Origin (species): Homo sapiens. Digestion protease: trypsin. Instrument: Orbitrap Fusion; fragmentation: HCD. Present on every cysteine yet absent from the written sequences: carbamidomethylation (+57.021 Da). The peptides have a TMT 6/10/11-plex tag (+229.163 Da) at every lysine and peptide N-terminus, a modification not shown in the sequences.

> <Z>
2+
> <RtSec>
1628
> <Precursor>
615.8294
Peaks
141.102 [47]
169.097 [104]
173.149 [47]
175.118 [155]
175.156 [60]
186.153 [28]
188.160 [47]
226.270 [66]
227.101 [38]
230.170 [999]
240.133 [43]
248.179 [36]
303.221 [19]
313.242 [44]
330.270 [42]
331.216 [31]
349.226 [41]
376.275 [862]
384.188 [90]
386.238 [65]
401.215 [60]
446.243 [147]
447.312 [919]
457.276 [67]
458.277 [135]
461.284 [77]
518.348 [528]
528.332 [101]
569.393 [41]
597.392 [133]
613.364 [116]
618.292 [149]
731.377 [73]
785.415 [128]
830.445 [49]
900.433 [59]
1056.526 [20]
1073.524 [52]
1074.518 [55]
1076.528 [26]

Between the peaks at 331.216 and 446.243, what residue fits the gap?
The gap is 115.027, which matches asparagine (N) with deamidation, residue mass 115.027.

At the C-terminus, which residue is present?
R (arginine).

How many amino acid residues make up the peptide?
It contains 9 residues.

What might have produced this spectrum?
TN[Deamidated]GDIVPER
Conf.: confident, 99%

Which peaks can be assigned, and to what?
230.170 [cleaved tag], 175.118 [y1], 618.292 [b4], 446.243 [b2], 785.415 [y7], 613.364 [y5], 384.188 [y3-NH3], 731.377 [b5], 401.215 [y3], 900.433 [y8], 830.445 [b6], 331.216 [b1], 1056.526 [b8], 303.221 [a1]

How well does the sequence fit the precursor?
A theoretical m/z of 615.8300 puts the error at -1.0 ppm.

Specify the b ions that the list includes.
b1, b2, b4, b5, b6 and b8.

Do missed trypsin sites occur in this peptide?
Missed cleavages: none.